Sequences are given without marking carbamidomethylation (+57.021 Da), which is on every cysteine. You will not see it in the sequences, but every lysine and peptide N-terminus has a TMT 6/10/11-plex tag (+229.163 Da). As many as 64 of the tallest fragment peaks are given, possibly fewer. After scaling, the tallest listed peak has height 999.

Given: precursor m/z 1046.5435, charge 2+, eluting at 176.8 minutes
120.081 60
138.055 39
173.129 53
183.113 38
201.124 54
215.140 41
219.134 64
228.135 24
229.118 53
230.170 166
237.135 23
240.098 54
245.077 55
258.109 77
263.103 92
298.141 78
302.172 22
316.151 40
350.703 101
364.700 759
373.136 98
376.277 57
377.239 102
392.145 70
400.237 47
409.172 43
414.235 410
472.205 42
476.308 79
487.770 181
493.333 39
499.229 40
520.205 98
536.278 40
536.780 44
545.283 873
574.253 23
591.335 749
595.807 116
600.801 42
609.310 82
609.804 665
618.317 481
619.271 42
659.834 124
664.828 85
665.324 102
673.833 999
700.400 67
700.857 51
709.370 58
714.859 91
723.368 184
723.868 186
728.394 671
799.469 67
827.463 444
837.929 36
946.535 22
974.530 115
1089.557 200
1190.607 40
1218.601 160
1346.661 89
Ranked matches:
1. FVDHVFDEQVIDSLTV [99%]
PTMs: only the fixed ones | Formula: C93[13C]4H147N20[15N]O30 | Share of listed intensity explained: 63% | Protein: Dolichyl-diphosphooligosaccharide--protein glycosyltransferase subunit 1 (RPN1, P04843) | Position in protein: 355-370 | Protein's organism: Homo sapiens | Neutral mass: 2091.072 Da | Order not shown by the fragments: I11-L14, T15-V16
Annotated peaks: 219.13 (y2) | 377.24 (b1) | 476.31 (b2) | 591.34 (b3) | 728.39 (b4) | 827.46 (b5) | 974.53 (b6) | 1089.56 (b7) | 1218.60 (b8) | 609.80 (b8^2) | 1346.66 (b9) | 673.83 (b9^2) | 723.37 (b10^2) | 201.12 (y2-18) | 600.80 (b8-18^2) | 664.83 (b9-18^2) | 665.32 (b9-17^2) | 714.86 (b10-17^2) | 700.40 (a4) | 799.47 (a5) | 946.54 (a6) | 1190.61 (a8) | 215.14 (internal LT) | 228.14 (internal QV) | 229.12 (internal ID) | 237.14 (internal HV) | 240.10 (internal EQ-18) | 245.08 (internal DE) | 258.11 (internal EQ) | 263.10 (internal FD) | 298.14 (internal IDS-18) | 302.17 (internal SLT) | 316.15 (internal IDS) | 373.14 (internal DEQ) | 392.15 (internal FDE) | 472.21 (internal DEQV) | 499.23 (internal DHVF) | 520.21 (internal FDEQ) | 120.08 (F immonium) | 230.17 (intact tag) | 723.87 (b10^2 iso1)

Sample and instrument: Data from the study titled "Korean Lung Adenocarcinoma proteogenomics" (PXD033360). The sample material stems from Homo sapiens. Sample details: material: lung tissue; clinical group: never-smoker lung adenocarcinoma without EGFR or ALK alteration; extract: tryptic peptides, high-pH reversed-phase fraction, global proteome; fraction: 7. Protease: trypsin. The instrument was Q Exactive, and the fragmentation method was HCD.